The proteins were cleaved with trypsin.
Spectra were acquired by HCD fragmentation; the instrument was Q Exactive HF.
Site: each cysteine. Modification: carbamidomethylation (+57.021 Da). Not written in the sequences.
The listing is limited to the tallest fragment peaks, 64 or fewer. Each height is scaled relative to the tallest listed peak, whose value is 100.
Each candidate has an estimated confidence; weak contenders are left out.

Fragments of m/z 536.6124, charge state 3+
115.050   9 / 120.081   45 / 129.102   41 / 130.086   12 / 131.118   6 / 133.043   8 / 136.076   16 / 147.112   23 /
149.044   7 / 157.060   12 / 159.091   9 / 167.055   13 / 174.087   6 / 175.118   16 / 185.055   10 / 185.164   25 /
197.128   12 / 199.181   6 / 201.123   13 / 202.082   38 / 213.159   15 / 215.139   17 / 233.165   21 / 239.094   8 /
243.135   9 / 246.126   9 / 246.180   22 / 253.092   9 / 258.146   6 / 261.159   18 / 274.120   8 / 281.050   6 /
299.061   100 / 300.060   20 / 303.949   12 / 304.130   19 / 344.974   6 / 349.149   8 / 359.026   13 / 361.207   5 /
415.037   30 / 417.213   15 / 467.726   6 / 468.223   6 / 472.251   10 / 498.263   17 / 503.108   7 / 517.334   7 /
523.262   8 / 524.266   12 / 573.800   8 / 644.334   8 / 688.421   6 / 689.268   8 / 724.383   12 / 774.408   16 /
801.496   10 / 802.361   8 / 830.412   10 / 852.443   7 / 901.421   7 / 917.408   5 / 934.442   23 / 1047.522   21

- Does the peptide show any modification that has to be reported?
  No modification to report.

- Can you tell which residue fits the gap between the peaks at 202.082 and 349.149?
  gap=147.067; residue=phenylalanine (F); residue mass=147.068

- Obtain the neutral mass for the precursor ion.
  From (m/z − 1.00728) × 3 we get 1606.815 Da.

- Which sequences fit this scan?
  SNFLVLCYLHDVK (99%)

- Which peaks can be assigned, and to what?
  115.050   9 [?] / 120.081   45 [Imm-F] / 129.102   41 [y1-H2O] / 130.086   12 [y1-NH3] / 131.118   6 [?] / 133.043   8 [Imm-C(cam)] / 136.076   16 [Imm-Y] / 147.112   23 [y1] /
149.044   7 [?] / 157.060   12 [?] / 159.091   9 [?] / 167.055   13 [?] / 174.087   6 [a2] / 175.118   16 [?] / 185.055   10 [b2-NH3] / 185.164   25 [?] /
197.128   12 [?] / 199.181   6 [?] / 201.123   13 [?] / 202.082   38 [b2] / 213.159   15 [?] / 215.139   17 [?] / 233.165   21 [?] / 239.094   8 [?] /
243.135   9 [?] / 246.126   9 [?] / 246.180   22 [y2] / 253.092   9 [?] / 258.146   6 [?] / 261.159   18 [?] / 274.120   8 [?] / 281.050   6 [?] /
299.061   100 [?] / 300.060   20 [?] / 303.949   12 [?] / 304.130   19 [?] / 344.974   6 [?] / 349.149   8 [b3] / 359.026   13 [?] / 361.207   5 [y3] /
415.037   30 [?] / 417.213   15 [?] / 467.726   6 [y7 2+] / 468.223   6 [y7 2+ M+1] / 472.251   10 [?] / 498.263   17 [y4] / 503.108   7 [?] / 517.334   7 [?] /
523.262   8 [?] / 524.266   12 [y8 2+] / 573.800   8 [y9 2+] / 644.334   8 [?] / 688.421   6 [?] / 689.268   8 [?] / 724.383   12 [?] / 774.408   16 [y6] /
801.496   10 [?] / 802.361   8 [?] / 830.412   10 [?] / 852.443   7 [?] / 901.421   7 [?] / 917.408   5 [y7-NH3] / 934.442   23 [y7] / 1047.522   21 [y8]

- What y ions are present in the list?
  y1, y2, y3, y4, y6, y7, y8 and y9.

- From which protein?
  Prolyl endopeptidase (Prep, Q9QUR6), residues 346 to 358.